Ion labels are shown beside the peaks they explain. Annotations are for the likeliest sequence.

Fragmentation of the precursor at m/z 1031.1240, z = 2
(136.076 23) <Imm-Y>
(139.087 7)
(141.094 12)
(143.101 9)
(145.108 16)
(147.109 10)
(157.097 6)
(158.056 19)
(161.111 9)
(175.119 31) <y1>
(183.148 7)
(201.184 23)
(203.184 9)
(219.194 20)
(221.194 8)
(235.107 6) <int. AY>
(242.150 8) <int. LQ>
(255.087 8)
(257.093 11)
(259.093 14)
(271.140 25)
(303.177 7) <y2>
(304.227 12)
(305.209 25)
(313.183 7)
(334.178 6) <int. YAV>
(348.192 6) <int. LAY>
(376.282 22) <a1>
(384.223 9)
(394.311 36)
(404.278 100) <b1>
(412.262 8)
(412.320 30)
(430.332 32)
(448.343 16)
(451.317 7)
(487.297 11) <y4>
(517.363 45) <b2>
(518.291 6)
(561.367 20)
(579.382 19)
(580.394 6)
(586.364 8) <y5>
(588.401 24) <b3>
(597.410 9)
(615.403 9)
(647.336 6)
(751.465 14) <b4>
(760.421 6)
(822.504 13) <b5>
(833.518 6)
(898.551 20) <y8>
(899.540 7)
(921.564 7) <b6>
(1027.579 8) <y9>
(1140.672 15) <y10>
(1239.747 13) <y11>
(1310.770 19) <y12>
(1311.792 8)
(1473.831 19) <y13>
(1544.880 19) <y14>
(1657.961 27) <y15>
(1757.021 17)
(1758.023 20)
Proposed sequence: [+304.2054]-VLAYAVLEALQVAIQR
Conf.: 0.99
PTMs: an iTRAQ 8-plex tag on the N-terminus; Formula: C88[13C]7H161N24[15N]O25; Calculated monoisotopic mass: 2060.2301 Da; Explained intensity: 47%; Cleavages seen: 12 of 15; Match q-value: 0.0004; Protein's organism: Phaeodactylum tricornutum; Neutral mass: 2060.233 Da

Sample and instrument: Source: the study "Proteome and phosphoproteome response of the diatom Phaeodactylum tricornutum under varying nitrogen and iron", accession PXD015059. The sample analysed here came from Phaeodactylum tricornutum. Sample conditions: material: cells. Cleaved with trypsin. What were the spectra measured on? LTQ Orbitrap Velos.